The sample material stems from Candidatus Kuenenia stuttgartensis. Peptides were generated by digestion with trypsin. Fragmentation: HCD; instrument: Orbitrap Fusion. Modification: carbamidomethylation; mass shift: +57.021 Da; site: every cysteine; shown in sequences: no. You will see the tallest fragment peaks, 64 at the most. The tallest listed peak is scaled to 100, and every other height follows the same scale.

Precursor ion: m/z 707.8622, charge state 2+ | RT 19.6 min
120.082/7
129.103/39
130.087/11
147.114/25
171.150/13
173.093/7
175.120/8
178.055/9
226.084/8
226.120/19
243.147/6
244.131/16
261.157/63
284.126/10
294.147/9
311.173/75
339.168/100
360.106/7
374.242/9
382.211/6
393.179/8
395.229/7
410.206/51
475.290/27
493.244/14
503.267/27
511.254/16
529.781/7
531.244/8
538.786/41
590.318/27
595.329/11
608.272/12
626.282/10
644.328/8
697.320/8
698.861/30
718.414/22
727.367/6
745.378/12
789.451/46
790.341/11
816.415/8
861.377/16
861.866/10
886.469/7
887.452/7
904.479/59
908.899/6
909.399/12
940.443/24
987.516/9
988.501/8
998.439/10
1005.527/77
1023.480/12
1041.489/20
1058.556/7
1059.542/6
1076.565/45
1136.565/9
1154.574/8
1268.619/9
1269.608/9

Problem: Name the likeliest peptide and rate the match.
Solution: [Gln->pyro-Glu]-QNIATDAKDTINK
Reliability: firm

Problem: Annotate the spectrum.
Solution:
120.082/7 [unassigned]
129.103/39 [y1-H2O]
130.087/11 [y1-NH3]
147.114/25 [y1]
171.150/13 [unassigned]
173.093/7 [internal AT]
175.120/8 [unassigned]
178.055/9 [unassigned]
226.084/8 [b2]
226.120/19 [unassigned]
243.147/6 [y2-H2O]
244.131/16 [y2-NH3]
261.157/63 [y2]
284.126/10 [unassigned]
294.147/9 [unassigned]
311.173/75 [a3]
339.168/100 [b3]
360.106/7 [unassigned]
374.242/9 [y3]
382.211/6 [a4]
393.179/8 [b4-NH3]
395.229/7 [y7^2]
410.206/51 [b4]
475.290/27 [y4]
493.244/14 [b5-H2O]
503.267/27 [y9^2]
511.254/16 [b5]
529.781/7 [y10-H2O^2]
531.244/8 [unassigned]
538.786/41 [y10^2]
590.318/27 [y5]
595.329/11 [y11^2]
608.272/12 [b6-H2O]
626.282/10 [b6]
644.328/8 [unassigned]
697.320/8 [b7]
698.861/30 [prec-H2O^2]
718.414/22 [y6]
727.367/6 [unassigned]
745.378/12 [unassigned]
789.451/46 [y7]
790.341/11 [unassigned]
816.415/8 [unassigned]
861.377/16 [unassigned]
861.866/10 [unassigned]
886.469/7 [y8-H2O]
887.452/7 [y8-NH3]
904.479/59 [y8]
908.899/6 [unassigned]
909.399/12 [unassigned]
940.443/24 [b9]
987.516/9 [y9-H2O]
988.501/8 [y9-NH3]
998.439/10 [unassigned]
1005.527/77 [y9]
1023.480/12 [b10-H2O]
1041.489/20 [b10]
1058.556/7 [y10-H2O]
1059.542/6 [y10-NH3]
1076.565/45 [y10]
1136.565/9 [b11-H2O]
1154.574/8 [b11]
1268.619/9 [b12]
1269.608/9 [unassigned]

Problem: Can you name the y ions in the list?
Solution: y1, y2, y3, y4, y5, y6, y7, y8, y9, y10 and y11.

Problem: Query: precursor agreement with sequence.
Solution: We calculate m/z 707.8623, so the error is -0.1 ppm.